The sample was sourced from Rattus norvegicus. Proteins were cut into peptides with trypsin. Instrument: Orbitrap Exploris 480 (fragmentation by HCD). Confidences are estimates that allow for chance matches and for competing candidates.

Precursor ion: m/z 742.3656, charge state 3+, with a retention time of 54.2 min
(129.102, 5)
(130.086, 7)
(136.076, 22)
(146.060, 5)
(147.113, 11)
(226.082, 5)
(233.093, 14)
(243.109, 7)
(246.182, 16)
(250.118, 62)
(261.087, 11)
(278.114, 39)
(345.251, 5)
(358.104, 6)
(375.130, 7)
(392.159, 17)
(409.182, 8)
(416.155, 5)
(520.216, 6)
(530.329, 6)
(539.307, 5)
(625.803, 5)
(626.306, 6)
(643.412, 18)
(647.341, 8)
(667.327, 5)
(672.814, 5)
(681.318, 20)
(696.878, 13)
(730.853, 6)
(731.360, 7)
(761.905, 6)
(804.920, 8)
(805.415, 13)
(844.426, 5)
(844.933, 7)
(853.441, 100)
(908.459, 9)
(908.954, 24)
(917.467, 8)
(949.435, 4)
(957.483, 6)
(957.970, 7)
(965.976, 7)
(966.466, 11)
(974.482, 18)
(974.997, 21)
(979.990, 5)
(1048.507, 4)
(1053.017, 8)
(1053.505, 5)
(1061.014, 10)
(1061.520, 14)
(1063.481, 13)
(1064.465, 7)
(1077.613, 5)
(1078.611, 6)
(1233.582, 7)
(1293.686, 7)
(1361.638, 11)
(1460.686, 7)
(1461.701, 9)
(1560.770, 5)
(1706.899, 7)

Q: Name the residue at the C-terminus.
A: Lysine, symbol K.

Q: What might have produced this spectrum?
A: NYNQPSEVTDRYDLGQVVK [99%]

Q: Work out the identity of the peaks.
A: {"y1-H2O+": 129.102, "y1-NH3+": 130.086, "imm. Y": 136.076, "y1+": 147.113, "internal NQ": 243.109, "y2+": 246.182, "a2+": 250.118, "b2-NH3+": 261.087, "b2+": 278.114, "y3+": 345.251, "b3-NH3+": 375.130, "b3+": 392.159, "b4+": 520.216, "y5+": 530.329, "y9++": 539.307, "y6+": 643.412, "y11++": 647.341, "y12++": 696.878, "y14++": 804.920, "y14++ M+1": 805.415, "y15-H2O++": 844.426, "y15-NH3++": 844.933, "y15++": 853.441, "y16-H2O++": 908.459, "y16-NH3++": 908.954, "y16++": 917.467, "y17-NH3++": 965.976, "y17++": 974.482, "y9+": 1077.613, "y9+ M+1": 1078.611, "y11+": 1293.686}